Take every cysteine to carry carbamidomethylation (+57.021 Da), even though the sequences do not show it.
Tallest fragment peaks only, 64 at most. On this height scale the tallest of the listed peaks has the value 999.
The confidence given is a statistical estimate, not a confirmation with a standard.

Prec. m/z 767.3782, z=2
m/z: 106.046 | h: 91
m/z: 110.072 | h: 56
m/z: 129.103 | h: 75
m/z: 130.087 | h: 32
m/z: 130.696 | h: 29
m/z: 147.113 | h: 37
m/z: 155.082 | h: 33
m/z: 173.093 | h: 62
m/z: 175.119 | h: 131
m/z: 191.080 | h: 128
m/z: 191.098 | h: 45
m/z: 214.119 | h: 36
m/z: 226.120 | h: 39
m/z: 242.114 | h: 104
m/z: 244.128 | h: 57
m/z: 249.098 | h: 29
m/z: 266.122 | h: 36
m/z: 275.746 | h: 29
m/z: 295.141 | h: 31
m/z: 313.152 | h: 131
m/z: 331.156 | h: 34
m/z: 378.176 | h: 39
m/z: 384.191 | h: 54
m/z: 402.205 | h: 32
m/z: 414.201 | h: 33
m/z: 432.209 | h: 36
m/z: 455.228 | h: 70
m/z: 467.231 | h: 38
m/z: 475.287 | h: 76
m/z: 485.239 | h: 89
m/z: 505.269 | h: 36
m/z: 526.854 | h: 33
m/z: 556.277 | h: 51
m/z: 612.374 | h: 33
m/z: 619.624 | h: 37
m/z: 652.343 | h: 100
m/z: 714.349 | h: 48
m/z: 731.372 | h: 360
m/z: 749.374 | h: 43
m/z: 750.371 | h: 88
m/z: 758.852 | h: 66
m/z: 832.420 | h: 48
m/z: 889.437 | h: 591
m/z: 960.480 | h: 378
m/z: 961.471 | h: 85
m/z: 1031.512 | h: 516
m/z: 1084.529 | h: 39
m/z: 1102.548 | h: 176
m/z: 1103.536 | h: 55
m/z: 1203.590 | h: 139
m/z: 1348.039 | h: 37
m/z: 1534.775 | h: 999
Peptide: ATSATAAAGTPETGTAR
Certainty: very high, 99%
Modified residues: none
Precursor mass error: -0.8 ppm
Share of listed intensity explained: 57%
Protein: Pyridoxal 5'-phosphate synthase subunit PdxS (pdxS, A0ABY3ZAM8)
Position in protein: 7-23
Measured neutral mass: 1532.742 Da
Order not fixed by the main ion series: A1-T2, S3-A4, P11-E12, T13-A16
Annotated peaks:
y1+ 175.119
y5+ 505.269
y7+ 731.372
y8+ 832.420
y9+ 889.437
y10+ 960.480
y11+ 1031.512
y12+ 1102.548
y13+ 1203.590
b2+ 173.093
b4+ 331.156
b5+ 432.209
y7-NH3+ 714.349
y12-H2O+ 1084.529
b2-H2O+ 155.082
b3-H2O+ 242.114
b4-H2O+ 313.152
b5-H2O+ 414.201
b6-H2O+ 485.239
b7-H2O+ 556.277
prec-NH3++ 758.852
AAA internal 214.119
ATA-H2O internal 226.120
ATA internal 244.128

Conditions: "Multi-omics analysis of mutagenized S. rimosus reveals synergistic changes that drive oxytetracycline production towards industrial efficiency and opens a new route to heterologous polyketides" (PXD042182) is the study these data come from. The specimen is from Streptomyces rimosus subsp. rimosus. Sample conditions: material: cells. The proteins were cleaved with trypsin. Acquisition instrument: Q Exactive HF. The software merged each recognised isotope cluster into one peak at charge 1.